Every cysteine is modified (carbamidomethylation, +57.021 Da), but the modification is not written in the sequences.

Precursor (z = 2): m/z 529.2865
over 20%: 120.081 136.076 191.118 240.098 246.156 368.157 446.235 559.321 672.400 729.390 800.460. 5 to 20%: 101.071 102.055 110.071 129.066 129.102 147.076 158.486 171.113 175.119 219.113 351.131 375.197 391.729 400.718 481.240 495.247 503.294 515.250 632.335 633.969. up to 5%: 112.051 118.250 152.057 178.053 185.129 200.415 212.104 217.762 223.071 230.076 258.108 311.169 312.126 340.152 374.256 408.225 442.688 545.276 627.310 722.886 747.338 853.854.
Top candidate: EQQLLAEAR, probability 0.99
Calculated monoisotopic mass: 1056.5564 Da
Precursor error: +2.0 ppm
Matched intensity: 47%
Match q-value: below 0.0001
From protein: Biopolymer transport protein ExbB (exbB, P0ABU8)
Protein positions: 58-66
Organism: Escherichia coli
Residues whose order the peaks leave open: E1-Q2
Peak annotations: 175.119 y1+, 246.156 y2+, 375.197 y3+, 446.235 y4+, 559.321 y5+, 672.400 y6+, 800.460 y7+, 258.108 b2+, 391.729 y7-H2O++, 240.098 b2-H2O+, 368.157 b3-H2O+, 481.240 b4-H2O+, 102.055 a1+, 185.129 int LA, 101.071 imm(Q)

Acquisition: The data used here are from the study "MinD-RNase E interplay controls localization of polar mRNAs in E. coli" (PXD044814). Species: Escherichia coli. Conditions of this sample: strain: chi1488 (minicell-producing); material: minicells (cell poles); extract: anti-GFP pull-down of MS2-GFP-bound RNA, on-bead tryptic digest. Protein cleavage by trypsin. These spectra were measured on Q Exactive Plus. Fragment m/z values are singly charged equivalents where a charge could be assigned, and as recorded otherwise.